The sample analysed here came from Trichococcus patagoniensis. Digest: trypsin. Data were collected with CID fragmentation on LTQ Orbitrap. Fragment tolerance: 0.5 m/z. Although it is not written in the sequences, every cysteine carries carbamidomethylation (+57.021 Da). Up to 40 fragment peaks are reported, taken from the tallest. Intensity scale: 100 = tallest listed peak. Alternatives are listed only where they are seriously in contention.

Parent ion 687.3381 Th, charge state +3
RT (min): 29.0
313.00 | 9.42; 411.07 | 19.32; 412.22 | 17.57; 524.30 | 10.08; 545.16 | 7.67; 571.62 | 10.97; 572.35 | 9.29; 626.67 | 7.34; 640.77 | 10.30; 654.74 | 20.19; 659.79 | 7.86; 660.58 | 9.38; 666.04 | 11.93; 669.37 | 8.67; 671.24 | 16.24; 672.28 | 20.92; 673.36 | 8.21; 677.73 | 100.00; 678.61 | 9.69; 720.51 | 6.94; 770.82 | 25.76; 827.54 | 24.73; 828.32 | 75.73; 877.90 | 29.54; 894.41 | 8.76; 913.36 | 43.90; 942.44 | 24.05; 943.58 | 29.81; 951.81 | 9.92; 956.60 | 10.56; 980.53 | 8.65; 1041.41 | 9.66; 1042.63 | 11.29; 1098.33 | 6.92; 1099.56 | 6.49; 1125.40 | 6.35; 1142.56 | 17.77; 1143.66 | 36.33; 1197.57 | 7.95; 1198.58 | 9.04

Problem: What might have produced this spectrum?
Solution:
1) FSAVDTMGENTSVYINRR (0.99)

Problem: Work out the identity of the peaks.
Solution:
411.07	y6++
626.67	y10++
654.74	y11++
720.51	y12++
770.82	y13++
828.32	y14++
877.90	y15++
913.36	y16++
943.58	b17++

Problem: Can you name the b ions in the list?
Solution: b17.

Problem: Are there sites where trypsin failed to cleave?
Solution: The missed-cleavage count is 1, with no cut after R17.

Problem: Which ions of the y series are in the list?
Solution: y6, y10, y11, y12, y13, y14, y15 and y16.

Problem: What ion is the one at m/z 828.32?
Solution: The signal at m/z 828.32 corresponds to y14++, namely the last 14 residues (DTMGENTSVYINRR), charge 2+.